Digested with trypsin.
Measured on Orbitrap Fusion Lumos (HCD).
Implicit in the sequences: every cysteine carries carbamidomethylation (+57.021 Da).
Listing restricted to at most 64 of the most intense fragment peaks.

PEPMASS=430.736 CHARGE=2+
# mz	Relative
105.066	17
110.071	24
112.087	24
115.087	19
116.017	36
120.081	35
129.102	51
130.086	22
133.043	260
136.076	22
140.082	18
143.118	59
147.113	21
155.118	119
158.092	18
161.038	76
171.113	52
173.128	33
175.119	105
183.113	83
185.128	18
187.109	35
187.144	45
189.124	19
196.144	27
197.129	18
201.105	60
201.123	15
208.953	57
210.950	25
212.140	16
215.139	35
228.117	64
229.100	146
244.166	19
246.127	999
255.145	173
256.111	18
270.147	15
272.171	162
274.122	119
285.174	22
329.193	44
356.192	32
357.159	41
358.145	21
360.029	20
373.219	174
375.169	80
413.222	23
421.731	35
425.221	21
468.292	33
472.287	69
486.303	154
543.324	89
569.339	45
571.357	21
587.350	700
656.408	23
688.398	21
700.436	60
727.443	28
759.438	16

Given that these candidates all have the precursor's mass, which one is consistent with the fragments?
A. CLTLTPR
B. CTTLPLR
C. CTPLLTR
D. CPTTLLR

A - CLTLTPR.

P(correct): 0.99
Ion assignments:
m/z 112.087: imm R-NH3
m/z 133.043: a(1)
m/z 158.092: y(1)-NH3
m/z 175.119: y(1)
m/z 187.144: internal-LT-CO
m/z 197.129: internal-LT-H2O
m/z 215.139: internal-LT
m/z 246.127: a(2)
m/z 255.145: y(2)-NH3
m/z 256.111: b(2)-H2O
m/z 272.171: y(2)
m/z 274.122: b(2)
m/z 285.174: y(5)-H2O²⁺
m/z 356.192: y(3)-NH3
m/z 357.159: b(3)-H2O
m/z 373.219: y(3)
m/z 375.169: b(3)
m/z 421.731: parent-H2O²⁺
m/z 468.292: y(4)-H2O
m/z 486.303: y(4)
m/z 569.339: y(5)-H2O
m/z 587.350: y(5)
m/z 700.436: y(6)